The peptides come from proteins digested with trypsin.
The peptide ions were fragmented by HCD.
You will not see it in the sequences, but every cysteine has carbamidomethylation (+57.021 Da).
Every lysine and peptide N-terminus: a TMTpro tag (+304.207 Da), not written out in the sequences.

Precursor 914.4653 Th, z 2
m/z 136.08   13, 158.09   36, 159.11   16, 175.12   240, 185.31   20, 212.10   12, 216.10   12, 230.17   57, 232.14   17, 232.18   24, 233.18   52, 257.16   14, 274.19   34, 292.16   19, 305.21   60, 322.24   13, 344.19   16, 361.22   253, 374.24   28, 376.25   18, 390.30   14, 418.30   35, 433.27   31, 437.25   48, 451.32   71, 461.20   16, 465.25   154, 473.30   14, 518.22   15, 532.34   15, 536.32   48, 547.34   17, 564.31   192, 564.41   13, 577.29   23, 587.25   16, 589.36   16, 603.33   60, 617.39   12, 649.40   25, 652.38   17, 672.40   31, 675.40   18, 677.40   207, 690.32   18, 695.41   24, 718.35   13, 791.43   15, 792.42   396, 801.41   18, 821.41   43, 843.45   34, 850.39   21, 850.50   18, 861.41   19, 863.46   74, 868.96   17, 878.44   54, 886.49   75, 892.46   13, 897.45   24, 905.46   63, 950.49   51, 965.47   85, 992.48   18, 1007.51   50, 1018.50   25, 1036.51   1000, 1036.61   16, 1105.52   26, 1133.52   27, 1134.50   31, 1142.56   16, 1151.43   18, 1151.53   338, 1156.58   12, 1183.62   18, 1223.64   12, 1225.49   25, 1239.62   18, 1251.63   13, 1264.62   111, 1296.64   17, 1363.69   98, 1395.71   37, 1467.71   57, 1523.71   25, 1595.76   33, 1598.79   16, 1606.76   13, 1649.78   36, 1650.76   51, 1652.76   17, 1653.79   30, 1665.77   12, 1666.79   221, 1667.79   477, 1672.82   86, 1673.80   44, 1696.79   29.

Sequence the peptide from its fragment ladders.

Precursor (2+) at m/z 914.4653: neutral mass 1826.916 Da.

In the y series, reading runs from the C-terminus and begins at water plus a proton (19.018):
y1 175.12: +156.10 = R
y2 274.19: +99.07 = V
y3 361.22: +87.03 = S
y5 577.29: +216.07 = a gap that could be D + T, or E + S
y7 821.41: +244.12 = a gap that could be F + P, or L/I + M
y8 878.44: +57.03 = G
y9 965.47: +87.03 = S
y10 1036.51: +71.04 = A
y11 1151.53: +115.02 = maybe D
y12 1264.62: +113.09 = L/I
y13 1363.69: +99.07 = V
MH+ minus the last y ion: 464.23 = C(+57.02) with the terminal +304.21

Reading from the N-terminal end, the b series starts at a proton (1.007):
b1 465.25: +464.24 = C(+57.02) with the terminal +304.21
b2 564.31: +99.06 = V
b3 677.40: +113.09 = L/I
b4 792.42: +115.02 = maybe D
b5 863.46: +71.04 = A
b6 950.49: +87.03 = S
b7 1007.51: +57.02 = G
b9 1251.63: +244.12 = a gap that could be F + P, or L/I + M
b11 1467.71: +216.08 = a gap that could be D + T, or E + S
From the end of the b ladder to the whole peptide (MH+, less water): 342.20 = an unassigned stretch

So far the sequence reads CVL(115.02 Da)ASG(244.12 Da)(216.08 Da)SVR, with masses in place of the unread parts. L is written for L/I.

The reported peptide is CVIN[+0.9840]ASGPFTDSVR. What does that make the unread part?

Gap 115.02 -> N[+0.9840] (115.027)
Gap 244.12 -> PF (244.121)
Gap 216.08 -> TD (216.075)
Peptide mass: 1826.916 Da (calculated).

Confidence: 0.99
Peak labels: [(1036.51, "y10"), (792.42, "b4"), (1151.53, "y11"), (361.22, "y3"), (175.12, "y1"), (677.40, "b3"), (564.31, "b2"), (465.25, "b1"), (1264.62, "y12"), (1363.69, "y13"), (965.47, "y9"), (863.46, "b5"), (905.46, "precursor-H2O 2+"), (305.21, "cleaved tag"), (1467.71, "b11"), (878.44, "y8"), (950.49, "b6"), (1007.51, "b7"), (437.25, "a1"), (536.32, "a2"), (821.41, "y7"), (158.09, "y1-NH3"), (274.19, "y2"), (1134.50, "y11-NH3"), (1133.52, "y11-H2O"), (1018.50, "y10-H2O"), (649.40, "a3"), (577.29, "y5"), (861.41, "y8-NH3"), (461.20, "int. PFTD"), (344.19, "y3-NH3"), (257.16, "y2-NH3"), (1251.63, "b9"), (1223.64, "a9"), (216.10, "int. ASG")]